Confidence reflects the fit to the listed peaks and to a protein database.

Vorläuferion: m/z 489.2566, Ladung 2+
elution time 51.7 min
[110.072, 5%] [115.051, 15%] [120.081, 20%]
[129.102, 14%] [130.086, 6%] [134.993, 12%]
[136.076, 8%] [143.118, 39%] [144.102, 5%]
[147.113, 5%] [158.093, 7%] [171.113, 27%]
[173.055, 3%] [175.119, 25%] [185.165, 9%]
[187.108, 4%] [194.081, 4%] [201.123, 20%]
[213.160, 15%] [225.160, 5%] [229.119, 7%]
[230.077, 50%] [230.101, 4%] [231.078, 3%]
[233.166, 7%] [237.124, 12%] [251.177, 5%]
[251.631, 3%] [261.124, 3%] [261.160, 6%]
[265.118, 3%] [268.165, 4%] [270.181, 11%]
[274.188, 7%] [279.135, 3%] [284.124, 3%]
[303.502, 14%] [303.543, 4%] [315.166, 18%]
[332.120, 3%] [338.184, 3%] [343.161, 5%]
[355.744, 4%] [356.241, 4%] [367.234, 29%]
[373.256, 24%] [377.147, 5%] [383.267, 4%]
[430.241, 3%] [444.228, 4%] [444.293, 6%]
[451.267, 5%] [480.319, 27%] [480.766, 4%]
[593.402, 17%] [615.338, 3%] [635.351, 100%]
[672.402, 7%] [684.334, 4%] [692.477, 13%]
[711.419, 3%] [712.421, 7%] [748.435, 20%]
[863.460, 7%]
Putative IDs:
1) GGDLFDVVR, 99%
Mods: none
Explained intensity: 41%
Backbone bonds with an ion: 6 of 8
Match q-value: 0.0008
What each peak is: {"b2": 115.051, "immonium F": 120.081, "y1-NH3": 158.093, "y1": 175.119, "b3": 230.077, "y2": 274.188, "a4": 315.166, "b4": 343.161, "y3": 373.256, "y5": 635.351, "y6": 748.435, "y7": 863.460}

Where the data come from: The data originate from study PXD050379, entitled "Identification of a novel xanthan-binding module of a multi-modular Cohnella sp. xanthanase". Derived from Cohnella sp. Sample conditions: strain: 56 VKM B-36720; genome: JAZDQE000000000; material: culture supernatant (secretome); extract: in-gel tryptic digest. Peptides were generated by digestion with trypsin. Acquisition details: instrument Q Exactive HF, fragmentation HCD.